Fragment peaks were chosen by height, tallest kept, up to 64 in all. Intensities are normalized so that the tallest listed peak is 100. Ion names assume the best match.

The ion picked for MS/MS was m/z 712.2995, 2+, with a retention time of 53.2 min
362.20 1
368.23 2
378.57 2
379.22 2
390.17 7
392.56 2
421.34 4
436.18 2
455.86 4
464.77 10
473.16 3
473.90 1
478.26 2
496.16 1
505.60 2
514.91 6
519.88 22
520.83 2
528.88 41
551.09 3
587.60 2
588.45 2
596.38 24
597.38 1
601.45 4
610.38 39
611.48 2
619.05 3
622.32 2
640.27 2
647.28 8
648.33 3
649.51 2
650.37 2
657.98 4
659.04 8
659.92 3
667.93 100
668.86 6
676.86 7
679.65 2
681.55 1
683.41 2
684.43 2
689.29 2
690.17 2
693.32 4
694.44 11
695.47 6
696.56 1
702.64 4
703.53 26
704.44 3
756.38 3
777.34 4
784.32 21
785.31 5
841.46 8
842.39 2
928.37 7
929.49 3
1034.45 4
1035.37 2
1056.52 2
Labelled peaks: 496.16 = y4; 640.27 = y6; 777.34 = y7; 1034.45 = y9; 390.17 = b1; 647.28 = b3; 784.32 = b4; 841.46 = b5; 928.37 = b6; 464.77 = b6 2+; 528.88 = b7 2+; 610.38 = b8 2+; 667.93 = b9 2+; 622.32 = y6-H2O; 519.88 = b7-H2O 2+; 756.38 = a4; 703.53 = precursor-H2O 2+; 648.33 = b3 isotope; 785.31 = b4 isotope; 842.39 = b5 isotope; 929.49 = b6 isotope; 1035.37 = y9 isotope
Ranking:
1) [TMT6plex]-C[Carbamidomethyl]PC[Carbamidomethyl]HGSQYDA: 99%
Mods: a TMT 6/10/11-plex tag on the N-terminus, carbamidomethylation on C1 and carbamidomethylation on C3 | Chemical formula: C55[13C]4H87N16[15N]O20S2 | Intensity explained: 68% | Observed mass: 1422.584 Da | Peptide ends: one end was not made by the enzyme | Stretches of unproven order: P2-C3

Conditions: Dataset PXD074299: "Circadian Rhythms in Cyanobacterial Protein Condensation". The analysed material came from Synechococcus elongatus PCC 7942 = FACHB-805. Sample conditions: strain: PCC 7942; time: dawn; extract: insoluble pellet fraction. Enzyme used for proteolysis: trypsin. Instrument: Orbitrap Fusion Lumos (fragmentation by CID). Fragment tolerance: 0.5 m/z.